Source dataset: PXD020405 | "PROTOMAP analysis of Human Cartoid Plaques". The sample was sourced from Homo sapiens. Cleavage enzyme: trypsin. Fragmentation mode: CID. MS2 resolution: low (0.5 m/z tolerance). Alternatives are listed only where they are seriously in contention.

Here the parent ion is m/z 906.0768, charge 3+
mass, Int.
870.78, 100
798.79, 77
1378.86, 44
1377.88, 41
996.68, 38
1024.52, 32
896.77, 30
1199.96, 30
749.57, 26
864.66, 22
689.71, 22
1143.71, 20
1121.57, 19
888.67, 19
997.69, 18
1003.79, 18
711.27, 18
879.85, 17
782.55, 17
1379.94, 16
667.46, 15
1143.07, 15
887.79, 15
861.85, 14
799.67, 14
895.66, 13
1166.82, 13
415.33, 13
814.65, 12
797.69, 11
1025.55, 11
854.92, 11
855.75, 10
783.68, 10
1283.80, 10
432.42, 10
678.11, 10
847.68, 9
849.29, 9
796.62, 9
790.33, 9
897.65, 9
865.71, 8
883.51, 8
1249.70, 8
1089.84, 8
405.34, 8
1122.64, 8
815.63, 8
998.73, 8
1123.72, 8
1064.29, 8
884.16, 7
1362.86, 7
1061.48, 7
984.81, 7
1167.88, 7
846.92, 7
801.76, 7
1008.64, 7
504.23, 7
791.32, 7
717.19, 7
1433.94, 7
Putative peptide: SC[Carbamidomethyl]YQD[Carbamidomethyl]PVTLQLAC[Carbamidomethyl]VC[Carbamidomethyl]DPGYIGSR
Conf.: likely
Other possibilities: [Carbamidomethyl]-SC[Carbamidomethyl]YQDPVTLQLAC[Carbamidomethyl]VC[Carbamidomethyl]DPGYIGSR, unlikely
Same sequence; the site is what is uncertain.
Measured neutral mass: 2715.209 Da
Annotation, taking the likeliest candidate: 798.79 -> y14++, 1024.52 -> y9, 749.57 -> y7, 1121.57 -> b9, 1003.79 -> y18++, 711.27 -> b5, 1143.07 -> b19++, 415.33 -> y4-NH3, 797.69 -> b13++, 1025.55 -> y9 isotope, 854.92 -> y15++, 432.42 -> y4, 678.11 -> y12++, 790.33 -> b6-H2O, 1249.70 -> b10, 1089.84 -> y19++, 1122.64 -> b9 isotope, 1362.86 -> b11, 1061.48 -> b18++, 846.92 -> b14++, 1008.64 -> b8